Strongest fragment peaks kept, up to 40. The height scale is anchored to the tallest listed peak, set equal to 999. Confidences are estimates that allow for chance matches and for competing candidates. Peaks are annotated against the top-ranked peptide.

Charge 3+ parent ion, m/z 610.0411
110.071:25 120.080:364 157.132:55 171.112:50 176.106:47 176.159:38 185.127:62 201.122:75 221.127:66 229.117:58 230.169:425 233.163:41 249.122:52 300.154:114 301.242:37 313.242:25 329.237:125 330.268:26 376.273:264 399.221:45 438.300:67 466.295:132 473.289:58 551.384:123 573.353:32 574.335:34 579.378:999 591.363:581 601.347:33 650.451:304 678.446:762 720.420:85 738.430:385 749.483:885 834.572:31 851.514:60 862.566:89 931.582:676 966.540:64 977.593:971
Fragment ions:
y1 376.27
y3 591.36
y4 738.43
y5 851.51
y6 966.54
b1 329.24
b2 466.30
b3 579.38
b4 678.45
b5 749.48
b6 862.57
b7 977.59
y2-NH3 473.29
y3-H2O 573.35
y3-NH3 574.34
y4-H2O 720.42
a1 301.24
a2 438.30
a3 551.38
a4 650.45
a6 834.57
AL-CO internal 157.13
VA internal 171.11
AL internal 185.13
LD-CO internal 201.12
FT-CO internal 221.13
LD internal 229.12
FT internal 249.12
ALD internal 300.15
VALD internal 399.22
immonium H 110.07
immonium F 120.08
cleaved tag 230.17
Best match: [TMT6plex]-VHLVALDIFTNK[TMT6plex] (prob. 0.99)
Modified residues: a TMT 6/10/11-plex tag on the N-terminus and a TMT 6/10/11-plex tag on K12; Precursor mass error: -0.5 ppm; Explained intensity: 89%; Cleavages seen: 10 of 11; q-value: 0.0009; Species: Nematostella vectensis; Measured neutral mass: 1827.101 Da; Stretches of unproven order: T10-N11

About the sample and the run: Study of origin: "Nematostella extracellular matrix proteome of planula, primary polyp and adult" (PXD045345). The sample originates from Nematostella vectensis. Sample details: material: decellularized mesoglea (extracellular matrix). Proteins were digested with trypsin. Spectra were acquired on Q Exactive.